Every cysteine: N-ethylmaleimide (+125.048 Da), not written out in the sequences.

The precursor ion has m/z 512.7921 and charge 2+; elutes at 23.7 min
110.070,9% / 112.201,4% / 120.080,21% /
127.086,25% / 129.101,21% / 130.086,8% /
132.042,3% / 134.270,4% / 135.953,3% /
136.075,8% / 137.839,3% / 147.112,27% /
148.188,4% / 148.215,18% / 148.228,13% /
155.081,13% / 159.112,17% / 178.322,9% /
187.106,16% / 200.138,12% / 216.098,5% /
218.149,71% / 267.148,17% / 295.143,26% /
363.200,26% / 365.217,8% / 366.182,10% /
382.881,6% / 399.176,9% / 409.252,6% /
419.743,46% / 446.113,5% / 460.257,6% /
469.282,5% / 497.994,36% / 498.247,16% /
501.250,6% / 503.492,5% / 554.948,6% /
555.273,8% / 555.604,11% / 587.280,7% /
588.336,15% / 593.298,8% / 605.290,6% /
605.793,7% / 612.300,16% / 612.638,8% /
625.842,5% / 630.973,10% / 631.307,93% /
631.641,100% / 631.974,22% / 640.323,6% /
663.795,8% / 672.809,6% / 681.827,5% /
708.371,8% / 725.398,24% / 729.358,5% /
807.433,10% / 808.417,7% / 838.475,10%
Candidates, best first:
#1 SVLHEAAVAK, 99%
Modified residues: none | Chemical formula: C45H77N13O14 | Error: -1.6 ppm | Explained intensity: 34% | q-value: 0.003 | Cleavage: one end was not made by the enzyme | Order taken from the database: E5-A7
Fragment matches: 218.149: y2; 419.743: y8^2; 147.112: y1; 363.200: y7^2; 725.398: y7; 129.101: y1-18; 159.112: a2; 187.106: b2; 588.336: y6; 200.138: y2-18; 807.433: b8; 838.475: y8; 110.070: imm H; 130.086: y1-17; 708.371: b7; 469.282: y9^2

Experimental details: Species in the dataset: Yarrowia lipolytica and Rhodotorula toruloides. Sample details: strain: IFO0880; material: cells; method: label-free data-dependent acquisition, Orbitrap Fusion Lumos. Digestion enzyme: trypsin. Spectra were acquired by HCD fragmentation.